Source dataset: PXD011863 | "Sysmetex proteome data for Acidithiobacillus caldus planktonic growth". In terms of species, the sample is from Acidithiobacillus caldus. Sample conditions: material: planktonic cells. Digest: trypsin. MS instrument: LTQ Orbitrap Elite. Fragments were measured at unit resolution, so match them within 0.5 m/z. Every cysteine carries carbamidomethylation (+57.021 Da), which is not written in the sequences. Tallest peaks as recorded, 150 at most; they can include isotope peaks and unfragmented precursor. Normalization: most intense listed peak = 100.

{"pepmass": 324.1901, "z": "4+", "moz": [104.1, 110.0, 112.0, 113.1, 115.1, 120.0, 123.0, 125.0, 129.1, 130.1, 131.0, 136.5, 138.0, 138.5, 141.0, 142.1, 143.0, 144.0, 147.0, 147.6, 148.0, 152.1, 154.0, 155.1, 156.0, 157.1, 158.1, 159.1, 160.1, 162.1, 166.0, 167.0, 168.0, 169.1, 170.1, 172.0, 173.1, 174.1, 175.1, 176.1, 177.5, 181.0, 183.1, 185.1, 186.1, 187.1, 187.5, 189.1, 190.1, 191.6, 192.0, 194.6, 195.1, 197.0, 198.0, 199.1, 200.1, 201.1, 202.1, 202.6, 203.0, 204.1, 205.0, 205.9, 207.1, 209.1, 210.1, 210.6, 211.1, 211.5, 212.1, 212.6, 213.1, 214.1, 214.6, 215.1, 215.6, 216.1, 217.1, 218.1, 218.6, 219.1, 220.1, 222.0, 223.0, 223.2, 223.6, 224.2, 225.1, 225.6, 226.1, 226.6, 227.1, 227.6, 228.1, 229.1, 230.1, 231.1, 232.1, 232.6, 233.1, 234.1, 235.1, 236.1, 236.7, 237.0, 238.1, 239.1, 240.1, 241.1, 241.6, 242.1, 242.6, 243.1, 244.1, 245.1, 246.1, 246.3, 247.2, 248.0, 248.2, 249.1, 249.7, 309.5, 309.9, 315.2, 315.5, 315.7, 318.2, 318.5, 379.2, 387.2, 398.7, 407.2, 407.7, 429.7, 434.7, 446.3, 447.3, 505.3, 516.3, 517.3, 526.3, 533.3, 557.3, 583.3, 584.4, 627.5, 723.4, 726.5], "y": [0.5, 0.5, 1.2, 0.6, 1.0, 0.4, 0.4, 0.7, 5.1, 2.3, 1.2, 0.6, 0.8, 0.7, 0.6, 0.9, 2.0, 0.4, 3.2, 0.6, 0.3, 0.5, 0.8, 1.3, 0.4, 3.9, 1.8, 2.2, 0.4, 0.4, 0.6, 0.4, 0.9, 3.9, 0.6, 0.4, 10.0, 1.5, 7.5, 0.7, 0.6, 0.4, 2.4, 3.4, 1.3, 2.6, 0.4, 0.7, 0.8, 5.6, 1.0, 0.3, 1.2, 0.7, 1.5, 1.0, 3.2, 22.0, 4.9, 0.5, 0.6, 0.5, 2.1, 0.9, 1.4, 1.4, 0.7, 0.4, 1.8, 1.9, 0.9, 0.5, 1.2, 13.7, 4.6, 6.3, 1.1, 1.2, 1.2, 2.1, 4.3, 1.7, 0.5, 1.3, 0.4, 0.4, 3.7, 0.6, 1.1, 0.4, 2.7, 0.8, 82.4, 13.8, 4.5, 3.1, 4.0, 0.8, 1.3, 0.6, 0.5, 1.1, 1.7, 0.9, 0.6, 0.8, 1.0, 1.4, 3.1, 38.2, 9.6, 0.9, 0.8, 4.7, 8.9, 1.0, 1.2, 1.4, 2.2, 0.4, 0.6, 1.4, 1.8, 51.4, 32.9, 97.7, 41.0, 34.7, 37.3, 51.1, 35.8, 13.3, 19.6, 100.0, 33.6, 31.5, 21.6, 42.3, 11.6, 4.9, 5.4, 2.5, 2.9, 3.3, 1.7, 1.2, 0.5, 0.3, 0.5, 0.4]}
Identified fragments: y1+ (175.1); y7++ (407.2); y9++ (505.3); b4++ (241.1); a1+ (129.1); y7-NH3++ or y7-H2O++ (398.7)
Putative peptide: RQPVQKPSTPR (0.70)
Neutral mass: 1292.731 Da